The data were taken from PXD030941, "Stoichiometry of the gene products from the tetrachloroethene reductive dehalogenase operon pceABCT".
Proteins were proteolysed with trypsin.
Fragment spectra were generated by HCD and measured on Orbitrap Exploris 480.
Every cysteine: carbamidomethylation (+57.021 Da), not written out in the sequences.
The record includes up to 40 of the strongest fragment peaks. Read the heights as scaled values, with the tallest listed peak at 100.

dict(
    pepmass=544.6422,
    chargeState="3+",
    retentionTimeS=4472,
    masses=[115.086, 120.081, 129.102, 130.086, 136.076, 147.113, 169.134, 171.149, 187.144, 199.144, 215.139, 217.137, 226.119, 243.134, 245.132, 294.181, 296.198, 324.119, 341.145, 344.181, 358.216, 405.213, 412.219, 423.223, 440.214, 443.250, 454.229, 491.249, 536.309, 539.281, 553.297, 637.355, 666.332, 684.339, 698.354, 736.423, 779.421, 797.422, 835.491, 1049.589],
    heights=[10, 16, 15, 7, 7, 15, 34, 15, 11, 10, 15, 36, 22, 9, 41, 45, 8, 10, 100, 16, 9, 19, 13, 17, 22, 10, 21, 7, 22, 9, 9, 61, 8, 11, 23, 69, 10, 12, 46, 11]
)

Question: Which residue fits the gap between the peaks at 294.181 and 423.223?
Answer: The interval measures 129.042 and matches glutamate (E), residue mass 129.043.

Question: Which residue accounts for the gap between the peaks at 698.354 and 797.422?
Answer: The gap equals 99.068 and corresponds to valine (V), which has a residue mass of 99.068.

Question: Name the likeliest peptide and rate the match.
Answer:
* LMLPQDVVVTLEFK 99%

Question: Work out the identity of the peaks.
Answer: 120.081: immonium F; 129.102: y1-H2O; 130.086: y1-NH3; 147.113: y1; 171.149: int. VV-CO; 187.144: int. TL-CO; 199.144: int. VV; 215.139: int. TL; 217.137: a2; 226.119: int. PQ; 243.134: int. LE; 245.132: b2; 294.181: y2; 341.145: int. PQD; 344.181: int. TLE; 358.216: b3; 405.213: y3-H2O; 423.223: y3; 440.214: int. PQDV; 443.250: int. VTLE; 454.229: int. LPQD; 491.249: int. TLEF; 536.309: y4; 539.281: int. PQDVV; 637.355: y5; 698.354: b6; 736.423: y6; 797.422: b7; 835.491: y7; 1049.589: y9